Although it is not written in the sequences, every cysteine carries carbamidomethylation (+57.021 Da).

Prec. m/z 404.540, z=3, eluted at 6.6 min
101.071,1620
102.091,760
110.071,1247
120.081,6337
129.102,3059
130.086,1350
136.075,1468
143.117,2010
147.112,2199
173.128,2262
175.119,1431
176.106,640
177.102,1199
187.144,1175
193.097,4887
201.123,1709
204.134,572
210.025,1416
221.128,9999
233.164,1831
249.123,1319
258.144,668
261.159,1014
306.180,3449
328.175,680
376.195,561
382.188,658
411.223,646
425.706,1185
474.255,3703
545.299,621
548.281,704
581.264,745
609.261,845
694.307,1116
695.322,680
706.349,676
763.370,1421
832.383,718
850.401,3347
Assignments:
mz,ion
147.112,y1
411.223,y3
548.281,y4
706.349,y6
763.370,y7
382.188,y7^2
850.401,y8
425.706,y8^2
249.123,b2
129.102,y1-18
130.086,y1-17
832.383,y8-18
221.128,a2
173.128,internal IS-28
201.123,internal IS
233.164,internal FI-28
258.144,internal ISG
261.159,internal FI
110.071,imm(H)
120.081,imm(F)
136.075,imm(Y)
Leading candidate: TFISGSAHTYK
Reliability: 0.99
Chemical formula: C55H82N14O17 | Monoisotopic mass: 1210.5982 Da | Backbone bonds with an ion: 7 of 10 | Source protein: Calcium-transporting ATPase (DDB_G0284605, Q54PE8) | Residues: 357-367 | Taxon: Dictyostelium discoideum | Order not fixed by the main ion series: T1-F2, S6-A7, T9-Y10

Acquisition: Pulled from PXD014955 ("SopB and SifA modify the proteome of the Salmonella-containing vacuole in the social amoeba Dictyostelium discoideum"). Species listed for the study: Dictyostelium discoideum and Salmonella enterica subsp. enterica serovar Typhimurium str. 14028S. Recorded for this sample: fraction: gel slice 3. The proteins had been digested by trypsin. Acquisition details: instrument Q Exactive, fragmentation HCD.